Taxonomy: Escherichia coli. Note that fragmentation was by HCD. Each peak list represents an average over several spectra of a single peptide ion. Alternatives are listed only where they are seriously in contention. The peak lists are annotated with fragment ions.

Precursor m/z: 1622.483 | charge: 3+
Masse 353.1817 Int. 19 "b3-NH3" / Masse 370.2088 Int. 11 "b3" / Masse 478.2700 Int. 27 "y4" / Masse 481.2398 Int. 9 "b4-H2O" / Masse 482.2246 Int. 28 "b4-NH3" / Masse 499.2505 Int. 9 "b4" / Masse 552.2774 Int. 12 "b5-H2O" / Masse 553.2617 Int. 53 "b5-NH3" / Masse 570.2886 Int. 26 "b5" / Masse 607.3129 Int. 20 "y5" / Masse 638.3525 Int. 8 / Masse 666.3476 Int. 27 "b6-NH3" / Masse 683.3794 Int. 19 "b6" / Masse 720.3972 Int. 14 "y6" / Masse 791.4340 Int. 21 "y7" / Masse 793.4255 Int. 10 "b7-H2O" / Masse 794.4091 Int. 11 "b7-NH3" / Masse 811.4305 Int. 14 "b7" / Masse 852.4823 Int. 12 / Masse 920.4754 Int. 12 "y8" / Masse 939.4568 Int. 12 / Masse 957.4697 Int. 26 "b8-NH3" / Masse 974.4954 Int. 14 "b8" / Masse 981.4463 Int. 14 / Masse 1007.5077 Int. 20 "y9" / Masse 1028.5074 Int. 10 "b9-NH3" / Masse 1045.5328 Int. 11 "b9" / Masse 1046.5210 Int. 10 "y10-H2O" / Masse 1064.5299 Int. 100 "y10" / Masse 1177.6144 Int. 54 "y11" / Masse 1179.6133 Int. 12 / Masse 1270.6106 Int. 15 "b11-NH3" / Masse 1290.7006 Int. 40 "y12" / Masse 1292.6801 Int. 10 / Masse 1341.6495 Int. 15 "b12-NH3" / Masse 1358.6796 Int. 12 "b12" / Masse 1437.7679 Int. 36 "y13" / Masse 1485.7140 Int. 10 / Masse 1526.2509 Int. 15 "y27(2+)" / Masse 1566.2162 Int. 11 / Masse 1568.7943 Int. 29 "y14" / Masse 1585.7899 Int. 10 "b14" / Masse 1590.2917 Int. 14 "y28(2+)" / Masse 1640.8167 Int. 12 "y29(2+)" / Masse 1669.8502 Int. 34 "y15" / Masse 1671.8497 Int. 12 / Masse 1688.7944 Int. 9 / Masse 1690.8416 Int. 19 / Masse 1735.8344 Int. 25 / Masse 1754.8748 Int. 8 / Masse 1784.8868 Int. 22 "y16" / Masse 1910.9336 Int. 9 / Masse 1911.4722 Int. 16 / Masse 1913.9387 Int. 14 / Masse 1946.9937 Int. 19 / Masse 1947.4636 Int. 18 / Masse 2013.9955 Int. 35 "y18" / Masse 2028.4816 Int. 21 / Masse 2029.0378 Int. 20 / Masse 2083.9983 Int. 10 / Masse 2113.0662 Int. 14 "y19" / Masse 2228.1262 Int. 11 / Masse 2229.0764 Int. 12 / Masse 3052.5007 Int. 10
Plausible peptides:
1) QIQEALQYANQAQVTKPQIQQTQDVTQDTMFLLGSEALESMIK - 99%
Modified residues: none
Elemental formula: C210H342N56O72S2
Calculated monoisotopic mass: 4864.4263 Da
Matched intensity: 73%
Residues whose order the peaks leave open: Q1-Q3, N10-A12, Q13-V14, P17-D24, T26-Q27, S40-K43